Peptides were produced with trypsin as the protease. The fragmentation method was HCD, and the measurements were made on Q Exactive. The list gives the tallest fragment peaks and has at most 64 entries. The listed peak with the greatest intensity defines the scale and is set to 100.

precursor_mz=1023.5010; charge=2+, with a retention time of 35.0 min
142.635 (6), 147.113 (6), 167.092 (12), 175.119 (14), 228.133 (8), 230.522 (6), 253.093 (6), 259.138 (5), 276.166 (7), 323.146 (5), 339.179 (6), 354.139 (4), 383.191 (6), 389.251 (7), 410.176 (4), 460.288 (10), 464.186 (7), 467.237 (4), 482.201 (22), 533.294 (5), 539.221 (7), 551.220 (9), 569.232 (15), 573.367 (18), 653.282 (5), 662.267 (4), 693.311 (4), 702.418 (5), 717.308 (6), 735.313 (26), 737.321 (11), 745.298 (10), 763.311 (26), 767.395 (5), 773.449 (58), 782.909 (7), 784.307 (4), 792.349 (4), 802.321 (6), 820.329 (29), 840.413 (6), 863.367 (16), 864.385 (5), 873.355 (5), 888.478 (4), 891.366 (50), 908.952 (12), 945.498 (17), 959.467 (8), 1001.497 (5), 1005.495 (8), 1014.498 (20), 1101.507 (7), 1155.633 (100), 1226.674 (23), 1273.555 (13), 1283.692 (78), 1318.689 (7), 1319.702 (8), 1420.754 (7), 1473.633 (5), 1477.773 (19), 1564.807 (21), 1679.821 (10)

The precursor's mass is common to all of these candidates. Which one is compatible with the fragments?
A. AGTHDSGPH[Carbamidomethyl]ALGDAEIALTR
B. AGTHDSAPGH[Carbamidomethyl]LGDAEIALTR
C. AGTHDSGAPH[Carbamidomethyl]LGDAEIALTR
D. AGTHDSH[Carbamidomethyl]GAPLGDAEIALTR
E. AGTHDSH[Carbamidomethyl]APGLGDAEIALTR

D
Match counts for b and y ions: 23 for A, 22 for B, 23 for C, 28 for D and 24 for E.

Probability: 0.90
Assignments:
m/z 175.119: y1 +R
m/z 276.166: y2 +T
m/z 389.251: y3 +L
m/z 460.288: y4 +A
m/z 573.367: y5 +I
m/z 702.418: y6 +E
m/z 773.449: y7 +A
m/z 888.478: y8 +D
m/z 945.498: y9 +G
m/z 1155.633: y11 +PL
m/z 1226.674: y12 +A
m/z 1283.692: y13 +G
m/z 1477.773: y14 +H[Carbamidomethyl]
m/z 1564.807: y15 +S
m/z 782.909: y15²⁺
m/z 1679.821: y16 +D
m/z 840.413: y16²⁺
m/z 908.952: y17²⁺ +H
m/z 959.467: y18²⁺ +T
m/z 482.201: b5
m/z 569.232: b6 +S
m/z 763.311: b7 +H[Carbamidomethyl]
m/z 820.329: b8 +G
m/z 891.366: b9 +A
m/z 1101.507: b11 +PL
m/z 1273.555: b13 +GD
m/z 1473.633: b15 +AE
m/z 737.321: b15²⁺
m/z 259.138: y2-NH3
m/z 464.186: b5-H2O
m/z 551.220: b6-H2O
m/z 745.298: b7-H2O
m/z 802.321: b8-H2O
m/z 873.355: b9-H2O
m/z 735.313: a7
m/z 1014.498: precursor-H2O²⁺
m/z 253.093: internal HD
m/z 323.146: internal H[Carbamidomethyl]GA
m/z 354.139: internal THD
m/z 383.191: internal PLGD
m/z 410.176: internal SH[Carbamidomethyl]GA